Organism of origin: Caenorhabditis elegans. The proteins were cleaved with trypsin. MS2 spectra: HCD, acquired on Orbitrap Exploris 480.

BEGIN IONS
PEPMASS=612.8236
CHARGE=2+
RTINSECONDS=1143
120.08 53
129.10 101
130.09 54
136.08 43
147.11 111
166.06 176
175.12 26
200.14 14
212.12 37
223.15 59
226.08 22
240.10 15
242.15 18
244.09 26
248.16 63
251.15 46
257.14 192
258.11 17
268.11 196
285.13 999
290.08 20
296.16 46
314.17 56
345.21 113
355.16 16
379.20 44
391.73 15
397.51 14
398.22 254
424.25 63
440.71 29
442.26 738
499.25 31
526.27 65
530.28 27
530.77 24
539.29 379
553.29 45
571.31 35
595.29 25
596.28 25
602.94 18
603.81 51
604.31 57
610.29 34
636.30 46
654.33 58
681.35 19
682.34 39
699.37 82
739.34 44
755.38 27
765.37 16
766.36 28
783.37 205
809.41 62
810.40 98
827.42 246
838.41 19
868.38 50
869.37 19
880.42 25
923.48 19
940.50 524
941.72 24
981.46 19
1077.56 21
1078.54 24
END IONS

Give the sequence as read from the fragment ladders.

The neutral mass is 1223.633 Da for the 2+ precursor at m/z 612.8236.

y fragments, read from the C-terminus, starting with one water and one proton (19.018):
y1 147.11: +128.09 = K
y2 248.16: +101.05 = T
y3 345.21: +97.05 = P
y4 442.26: +97.05 = P
y5 571.31: +129.05 = E
y6 699.37: +128.06 = Q
y7 827.42: +128.05 = Q
y8 940.50: +113.08 = L/I
y9 1077.56: +137.06 = H
MH+ exceeds the last y ion by 147.08, corresponding to F

The b ions, taken from the N-terminus, build up from a proton (1.007):
b2 285.13: +284.12 = perhaps F + H (order unknown)
b3 398.22: +113.09 = L/I
b4 526.27: +128.05 = Q
b5 654.33: +128.06 = Q
b6 783.37: +129.04 = E
b7 880.42: +97.05 = P
Remainder from the last b ion to MH+ minus water: 326.21 = residues left unassigned

Peptide matched to the spectrum: FHIQQEPPTK, computed mass 1223.630 Da. The steps do not tell L from I, so the letters chosen there are not shown by the ladders.

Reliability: confident
Labelled peaks: 147.11 -> y1+, 248.16 -> y2+, 345.21 -> y3+, 442.26 -> y4+, 571.31 -> y5+, 699.37 -> y6+, 827.42 -> y7+, 940.50 -> y8+, 1077.56 -> y9+, 539.29 -> y9++, 285.13 -> b2+, 398.22 -> b3+, 526.27 -> b4+, 654.33 -> b5+, 783.37 -> b6+, 880.42 -> b7+, 440.71 -> b7++, 129.10 -> y1-H2O+, 130.09 -> y1-NH3+, 424.25 -> y4-H2O+, 553.29 -> y5-H2O+, 682.34 -> y6-NH3+, 809.41 -> y7-H2O+, 810.40 -> y7-NH3+, 923.48 -> y8-NH3+, 530.28 -> y9-H2O++, 530.77 -> y9-NH3++, 257.14 -> a2+, 755.38 -> a6+, 604.31 -> precursor-NH3++, 223.15 -> internal HI-CO, 240.10 -> internal QE-H2O, 242.15 -> internal IQ, 251.15 -> internal HI, 258.11 -> internal QE, 296.16 -> internal PPT, 355.16 -> internal QEP, 499.25 -> internal IQQE, 120.08 -> imm. F